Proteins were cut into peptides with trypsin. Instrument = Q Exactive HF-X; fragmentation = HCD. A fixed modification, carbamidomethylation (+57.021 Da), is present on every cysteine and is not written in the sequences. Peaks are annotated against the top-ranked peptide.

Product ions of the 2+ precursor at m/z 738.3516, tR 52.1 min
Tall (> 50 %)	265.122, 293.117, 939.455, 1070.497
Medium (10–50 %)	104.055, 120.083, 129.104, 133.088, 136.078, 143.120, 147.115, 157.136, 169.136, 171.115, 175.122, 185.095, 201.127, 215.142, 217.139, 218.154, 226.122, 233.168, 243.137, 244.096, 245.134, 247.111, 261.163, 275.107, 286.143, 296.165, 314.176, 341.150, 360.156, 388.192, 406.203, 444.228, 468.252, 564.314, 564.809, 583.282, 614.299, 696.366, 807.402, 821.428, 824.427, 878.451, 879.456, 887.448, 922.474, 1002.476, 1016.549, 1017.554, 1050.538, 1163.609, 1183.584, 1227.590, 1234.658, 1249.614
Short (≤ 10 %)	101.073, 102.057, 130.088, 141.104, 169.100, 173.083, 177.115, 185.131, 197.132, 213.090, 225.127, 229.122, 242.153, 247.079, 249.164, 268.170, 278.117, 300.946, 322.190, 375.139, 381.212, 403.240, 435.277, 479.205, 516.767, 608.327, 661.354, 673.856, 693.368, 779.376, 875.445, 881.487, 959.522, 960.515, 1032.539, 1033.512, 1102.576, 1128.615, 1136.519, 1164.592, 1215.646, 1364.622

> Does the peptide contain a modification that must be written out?
No, there is none to report.

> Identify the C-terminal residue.
Lysine, i.e. K.

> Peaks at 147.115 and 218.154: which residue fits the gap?
The step is 71.039; alanine (A) has residue mass 71.037 and matches it.

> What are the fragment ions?
immonium Q (101.07), a1+ (102.06), immonium M (104.06), y1-H2O+ (129.10), y1-NH3+ (130.09), immonium Y (136.08), y1+ (147.12), y2-NH3+ (201.13), y2+ (218.15), a2+ (265.12), b2-H2O+ (275.11), b2+ (293.12), int(MDQ) (375.14), b3-H2O+ (388.19), b3+ (406.20), y4+ (468.25), y5+ (583.28), y6+ (696.37), y7-NH3+ (807.40), y7+ (824.43), y8+ (939.46), y9+ (1070.50), y10+ (1183.58)

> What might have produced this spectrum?
EYLMDQLDSYAK, probability 0.99
Probably mixed in: ELAIQTQEELFR, charge 2, m/z 738.90; its peaks: y1+ (175.12), b2+ (243.14), b3+ (314.18), y2+ (322.19), y3+ (435.28), y5+ (693.37), y6+ (821.43), y7+ (922.47), y8+ (1050.54), y10+ (1234.66)